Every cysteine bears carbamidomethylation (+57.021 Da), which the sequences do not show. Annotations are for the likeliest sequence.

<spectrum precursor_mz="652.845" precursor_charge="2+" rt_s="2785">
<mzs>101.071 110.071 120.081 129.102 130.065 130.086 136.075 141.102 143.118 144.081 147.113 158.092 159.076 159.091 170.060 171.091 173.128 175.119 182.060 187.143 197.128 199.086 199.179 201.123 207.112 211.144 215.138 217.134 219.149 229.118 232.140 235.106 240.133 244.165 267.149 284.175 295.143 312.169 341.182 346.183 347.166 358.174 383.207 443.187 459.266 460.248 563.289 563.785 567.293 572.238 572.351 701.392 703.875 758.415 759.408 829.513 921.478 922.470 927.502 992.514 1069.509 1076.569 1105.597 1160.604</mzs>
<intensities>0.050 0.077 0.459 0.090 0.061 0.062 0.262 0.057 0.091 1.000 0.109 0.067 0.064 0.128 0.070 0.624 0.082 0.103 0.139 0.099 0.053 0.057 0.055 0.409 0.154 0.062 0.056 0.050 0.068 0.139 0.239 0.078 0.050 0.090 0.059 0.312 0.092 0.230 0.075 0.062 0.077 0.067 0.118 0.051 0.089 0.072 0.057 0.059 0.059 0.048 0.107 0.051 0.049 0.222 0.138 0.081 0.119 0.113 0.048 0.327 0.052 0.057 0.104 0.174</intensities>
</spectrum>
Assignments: 147.113 = y1 +K; 829.513 = y8; 1076.569 = y10 +SC; 229.118 = b2 +DI; 129.102 = y1-H2O; 130.086 = y1-NH3; 201.123 = a2
Best hit: DISCSAALNLLK
ID confidence: 0.90
Other candidates: none
Modified residues: only the fixed ones; Calculated monoisotopic mass: 1303.6806 Da; Explained intensity: 11%; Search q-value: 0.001; Measured neutral mass: 1303.675 Da; Residues whose order the peaks leave open: D1-I2, S3-C4, S5-L11

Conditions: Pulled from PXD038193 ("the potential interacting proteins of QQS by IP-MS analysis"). Organism of origin: Arabidopsis thaliana. Sample details: material: anthers; time: flower stage 12-15; genotype: wild type; extract: anti-FLAG immunoprecipitation. The sample was digested using trypsin. The peptide ions were fragmented by HCD; the mass spectrometer was LTQ.